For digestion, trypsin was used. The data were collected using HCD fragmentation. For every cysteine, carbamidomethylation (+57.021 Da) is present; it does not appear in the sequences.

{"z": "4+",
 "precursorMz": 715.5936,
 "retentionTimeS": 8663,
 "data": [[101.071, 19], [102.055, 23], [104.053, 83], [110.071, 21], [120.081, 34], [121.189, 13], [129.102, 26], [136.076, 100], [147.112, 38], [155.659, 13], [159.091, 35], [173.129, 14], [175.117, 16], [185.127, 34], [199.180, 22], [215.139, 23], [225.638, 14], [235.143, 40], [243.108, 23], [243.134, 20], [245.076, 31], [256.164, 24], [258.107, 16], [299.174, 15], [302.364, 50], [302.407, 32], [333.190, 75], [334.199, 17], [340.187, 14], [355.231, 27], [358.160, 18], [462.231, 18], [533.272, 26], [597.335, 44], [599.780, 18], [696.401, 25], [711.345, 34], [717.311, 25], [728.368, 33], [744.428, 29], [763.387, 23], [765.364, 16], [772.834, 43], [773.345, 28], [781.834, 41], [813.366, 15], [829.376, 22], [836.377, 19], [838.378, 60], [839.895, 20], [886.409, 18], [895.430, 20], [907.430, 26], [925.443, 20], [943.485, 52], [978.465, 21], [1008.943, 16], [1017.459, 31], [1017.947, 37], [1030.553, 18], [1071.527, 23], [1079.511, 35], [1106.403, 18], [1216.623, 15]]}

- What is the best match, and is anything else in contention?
  LAAVNQMVDELIECGHTAAATMAEWK
Estimated probability: 0.99
Next best: -

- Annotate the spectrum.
  104.053,Imm-M
333.190,y2
838.378,y15++
597.335,b6
772.834,y14-H2O++
781.834,y14++
147.112,y1
159.091,Imm-W
1079.511,y10
185.127,b2
728.368,b7
245.076,int. DE
773.345,y14-H2O++ M+1
355.231,b4
907.430,y8
129.102,y1-H2O
533.272,y4
717.311,y13++
256.164,b3
243.108,int. NQ
1071.527,b10
215.139,int. EL-CO
102.055,Imm-E
829.376,y15-H2O++
110.071,Imm-H
978.465,y9
925.443,b9-NH3
243.134,int. EL
101.071,Imm-Q
836.377,y7
462.231,y3
886.409,y16-NH3++
599.780,y11-H2O++
358.160,int. DEL
334.199,y2 M+1
765.364,y6

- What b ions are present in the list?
  b2, b3, b4, b6, b7 and b10.